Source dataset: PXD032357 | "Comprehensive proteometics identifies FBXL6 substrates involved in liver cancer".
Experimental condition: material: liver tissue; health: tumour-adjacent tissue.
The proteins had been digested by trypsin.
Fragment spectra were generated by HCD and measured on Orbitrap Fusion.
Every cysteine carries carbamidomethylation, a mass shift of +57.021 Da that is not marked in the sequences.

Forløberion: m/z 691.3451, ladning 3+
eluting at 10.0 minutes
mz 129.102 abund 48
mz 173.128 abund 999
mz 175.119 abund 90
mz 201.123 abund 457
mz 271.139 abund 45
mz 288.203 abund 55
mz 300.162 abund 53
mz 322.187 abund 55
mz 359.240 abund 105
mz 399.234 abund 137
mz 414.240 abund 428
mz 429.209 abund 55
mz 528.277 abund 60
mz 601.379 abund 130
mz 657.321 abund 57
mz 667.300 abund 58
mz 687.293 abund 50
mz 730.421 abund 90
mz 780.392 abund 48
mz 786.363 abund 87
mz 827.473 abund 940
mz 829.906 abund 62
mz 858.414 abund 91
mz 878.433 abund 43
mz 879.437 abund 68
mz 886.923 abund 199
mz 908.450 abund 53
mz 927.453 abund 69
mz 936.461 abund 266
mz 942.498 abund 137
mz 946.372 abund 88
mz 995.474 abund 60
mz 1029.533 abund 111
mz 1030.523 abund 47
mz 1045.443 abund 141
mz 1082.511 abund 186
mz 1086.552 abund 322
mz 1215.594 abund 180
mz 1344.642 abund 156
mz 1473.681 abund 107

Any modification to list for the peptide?
Yes. Mods: a diglycine remnant of ubiquitin on K5 and a diglycine remnant of ubiquitin on K14.

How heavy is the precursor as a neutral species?
2071.013 Da, which is the difference m/z − 1.00728 multiplied by 3.

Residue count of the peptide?
Residues: 17.

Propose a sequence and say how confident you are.
TVVGK(+114.04)EEEGSDPEK(+114.04)ALR
Match confidence: 85%
Close rivals: other (15%)

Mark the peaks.
y1: 175.119
y2: 288.203
y3: 359.240
y4: 601.379
y5: 730.421
y6: 827.473
y6^2+: 414.240
y7: 942.498
y8: 1029.533
y9: 1086.552
y10: 1215.594
y11: 1344.642
y12: 1473.681
y13^2+: 858.414
y14^2+: 886.923
y15^2+: 936.461
b2: 201.123
y15-H2O^2+: 927.453
a2: 173.128
int. VGK(+114.04): 399.234
int. GK(+114.04)E: 429.209
int. VGK(+114.04)E: 528.277